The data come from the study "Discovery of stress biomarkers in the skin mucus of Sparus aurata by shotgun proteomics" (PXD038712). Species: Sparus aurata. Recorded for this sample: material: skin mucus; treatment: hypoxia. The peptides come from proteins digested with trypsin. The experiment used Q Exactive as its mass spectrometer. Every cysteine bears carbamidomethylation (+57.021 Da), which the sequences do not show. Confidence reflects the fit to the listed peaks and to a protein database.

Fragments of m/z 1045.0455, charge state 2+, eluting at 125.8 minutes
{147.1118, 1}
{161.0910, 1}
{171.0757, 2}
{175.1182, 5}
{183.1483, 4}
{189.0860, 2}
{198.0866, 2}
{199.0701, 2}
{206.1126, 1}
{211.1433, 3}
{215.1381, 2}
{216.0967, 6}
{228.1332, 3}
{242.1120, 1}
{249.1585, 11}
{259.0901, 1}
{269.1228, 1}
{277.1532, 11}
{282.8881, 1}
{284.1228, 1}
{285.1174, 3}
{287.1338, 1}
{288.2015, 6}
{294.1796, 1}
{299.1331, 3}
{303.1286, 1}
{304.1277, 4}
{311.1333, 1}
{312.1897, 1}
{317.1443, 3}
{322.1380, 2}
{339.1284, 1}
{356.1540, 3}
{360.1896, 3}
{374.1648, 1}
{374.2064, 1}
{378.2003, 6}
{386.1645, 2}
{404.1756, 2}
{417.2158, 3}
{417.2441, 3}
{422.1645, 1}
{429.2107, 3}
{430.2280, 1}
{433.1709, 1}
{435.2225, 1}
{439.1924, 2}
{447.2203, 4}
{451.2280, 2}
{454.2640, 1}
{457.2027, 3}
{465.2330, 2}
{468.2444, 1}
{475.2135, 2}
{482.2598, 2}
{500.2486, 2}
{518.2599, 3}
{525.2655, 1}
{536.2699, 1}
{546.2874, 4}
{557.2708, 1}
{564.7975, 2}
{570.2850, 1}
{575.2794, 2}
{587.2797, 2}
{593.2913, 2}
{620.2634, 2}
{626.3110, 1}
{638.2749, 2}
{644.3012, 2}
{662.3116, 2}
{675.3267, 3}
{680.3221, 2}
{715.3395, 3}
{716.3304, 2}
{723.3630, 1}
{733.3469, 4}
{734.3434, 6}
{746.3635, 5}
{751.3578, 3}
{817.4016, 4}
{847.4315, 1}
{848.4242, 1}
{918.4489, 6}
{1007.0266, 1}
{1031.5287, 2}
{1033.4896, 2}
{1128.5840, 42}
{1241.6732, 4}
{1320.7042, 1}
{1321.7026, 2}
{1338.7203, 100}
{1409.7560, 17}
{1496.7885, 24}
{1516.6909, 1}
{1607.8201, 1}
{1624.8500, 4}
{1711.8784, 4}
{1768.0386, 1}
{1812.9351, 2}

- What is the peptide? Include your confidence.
  YLTSQSAPLPLTAAEEELR - secure

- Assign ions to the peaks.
  1338.7203 y12 | 1128.5840 y10 | 1496.7885 y14 | 1409.7560 y13 | 277.1532 b2 | 249.1585 a2 | 918.4489 y8 | 288.2015 y2 | 216.0967 int. SQ | 378.2003 b3 | 175.1182 y1 | 746.3635 y6 | 183.1483 int. PL-CO | 546.2874 y4 | 817.4016 y7 | 1711.8784 y16 | 1241.6732 y11 | 447.2203 b4-H2O | 733.3469 b7-H2O | 1624.8500 y15 | 317.1443 int. TSQ | 360.1896 b3-H2O | 751.3578 b7 | 299.1331 int. TSQ-H2O | 211.1433 int. PL | 285.1174 int. SQS-H2O | 417.2441 y3 | 675.3267 y5 | 575.2794 b5-H2O | 564.7975 y10++ | 171.0757 int. TS-H2O | 189.0860 int. TS | 215.1381 int. LT | 662.3116 b6-H2O | 680.3221 b6 | 593.2913 b5 | 1812.9351 y17 | 198.0866 int. SQ-H2O | 1321.7026 y12-NH3 | 1031.5287 y9 | 404.1756 int. TSQS | 465.2330 b4 | 161.0910 int. TS-CO | 1320.7042 y12-H2O | 269.1228 int. QSA-H2O | 294.1796 int. PLT-H2O | 430.2280 int. LTSQ | 287.1338 int. QSA | 1607.8201 y15-NH3 | 723.3630 a7 | 374.1648 int. SQSA | 303.1286 int. SQS | 847.4315 y16-H2O++ | 454.2640 int. PLTAA | 259.0901 int. EE | 312.1897 int. PLT

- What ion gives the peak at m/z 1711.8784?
  Assignment for m/z 1711.8784: y16, i.e. the last 16 residues (SQSAPLPLTAAEEELR), charge 1+.

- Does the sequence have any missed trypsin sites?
  Count: 0.

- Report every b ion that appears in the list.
  b2, b3, b4, b5, b6 and b7.

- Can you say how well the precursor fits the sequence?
  That is an error of +1.2 ppm, since the calculated m/z is 1045.0442.